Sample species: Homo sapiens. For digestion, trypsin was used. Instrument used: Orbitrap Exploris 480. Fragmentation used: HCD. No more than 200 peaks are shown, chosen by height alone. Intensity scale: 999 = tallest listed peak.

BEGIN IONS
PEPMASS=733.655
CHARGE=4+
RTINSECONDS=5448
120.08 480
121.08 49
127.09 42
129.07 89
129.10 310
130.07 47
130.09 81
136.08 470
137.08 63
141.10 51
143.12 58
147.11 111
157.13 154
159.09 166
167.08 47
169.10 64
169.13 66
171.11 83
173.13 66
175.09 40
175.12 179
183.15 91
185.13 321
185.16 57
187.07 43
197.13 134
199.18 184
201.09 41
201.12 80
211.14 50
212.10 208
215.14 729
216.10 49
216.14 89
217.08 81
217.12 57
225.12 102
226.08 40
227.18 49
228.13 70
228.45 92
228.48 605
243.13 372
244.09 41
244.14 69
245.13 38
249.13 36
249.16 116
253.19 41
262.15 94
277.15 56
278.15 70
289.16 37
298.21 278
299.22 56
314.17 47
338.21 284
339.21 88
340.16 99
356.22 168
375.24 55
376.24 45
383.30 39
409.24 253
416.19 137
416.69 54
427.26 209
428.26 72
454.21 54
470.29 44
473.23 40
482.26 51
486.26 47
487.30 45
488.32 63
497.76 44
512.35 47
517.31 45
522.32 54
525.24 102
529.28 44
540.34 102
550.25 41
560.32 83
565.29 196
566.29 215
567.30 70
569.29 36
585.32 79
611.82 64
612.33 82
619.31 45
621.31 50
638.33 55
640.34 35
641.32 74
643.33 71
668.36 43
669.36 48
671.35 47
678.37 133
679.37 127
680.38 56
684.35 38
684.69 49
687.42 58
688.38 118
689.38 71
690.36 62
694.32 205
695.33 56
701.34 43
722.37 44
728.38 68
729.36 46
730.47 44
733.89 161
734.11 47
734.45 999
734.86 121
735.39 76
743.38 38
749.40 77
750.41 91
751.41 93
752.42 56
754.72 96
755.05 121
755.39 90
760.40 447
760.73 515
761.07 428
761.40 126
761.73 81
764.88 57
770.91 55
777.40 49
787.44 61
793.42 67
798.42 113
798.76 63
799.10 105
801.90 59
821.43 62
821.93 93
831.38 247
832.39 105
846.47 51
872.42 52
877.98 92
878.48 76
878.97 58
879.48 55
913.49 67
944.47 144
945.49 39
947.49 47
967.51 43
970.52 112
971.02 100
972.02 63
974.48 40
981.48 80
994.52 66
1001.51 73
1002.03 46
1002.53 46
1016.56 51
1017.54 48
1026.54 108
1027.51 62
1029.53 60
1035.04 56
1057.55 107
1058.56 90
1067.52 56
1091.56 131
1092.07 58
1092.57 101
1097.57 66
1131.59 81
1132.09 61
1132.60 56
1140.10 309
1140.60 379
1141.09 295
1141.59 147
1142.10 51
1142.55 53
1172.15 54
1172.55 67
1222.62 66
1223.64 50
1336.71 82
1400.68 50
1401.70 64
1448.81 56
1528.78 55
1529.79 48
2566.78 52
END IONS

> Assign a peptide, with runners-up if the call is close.
EILALIPNQNALLKDLDILHNSSQMK
Certainty: high

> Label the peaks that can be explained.
129.10	y1-H2O
130.09	y1-NH3
147.11	y1
215.14	a2
216.14	a2 isotope
225.12	b2-H2O
243.13	b2
244.14	b2 isotope
278.15	y2
298.21	internal-ILA
299.22	internal-ILA isotope
338.21	b3-H2O
339.21	b3-H2O isotope
340.16	internal-PNQ
356.22	b3
409.24	b4-H2O
416.19	y7++
416.69	y7++ isotope
427.26	b4
428.26	b4 isotope
512.35	a5
522.32	b5-H2O
525.24	internal-PNQNA
529.28	y9++
540.34	b5
643.33	y11++
694.32	y6
695.33	y6 isotope
760.40	y20+++
760.73	y20+++ isotope
761.07	y20+++ 2nd isotope
761.40	y20+++ 3rd isotope
764.88	y13++
821.43	y14++
831.38	y7
832.39	y7 isotope
877.98	y15++
878.48	y15++ isotope
913.49	y16++
944.47	y8
970.52	y17++
971.02	y17++ isotope
1057.55	y9
1058.56	y9 isotope
1091.56	y19++
1092.07	y19++ isotope
1092.57	y19++ 2nd isotope
1131.59	y20-NH3++
1132.09	y20-NH3++ isotope
1132.60	y20-NH3++ 2nd isotope
1140.10	y20++
1140.60	y20++ isotope
1141.09	y20++ 2nd isotope
1141.59	y20++ 3rd isotope
1172.55	y10
1336.71	y24-NH3++
1400.68	y12
1528.78	y13
1529.79	y13 isotope

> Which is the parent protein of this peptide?
Centromere protein Q (CENPQ, Q7L2Z9), residues 227 to 252.

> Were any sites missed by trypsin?
Missed after K14; count 1.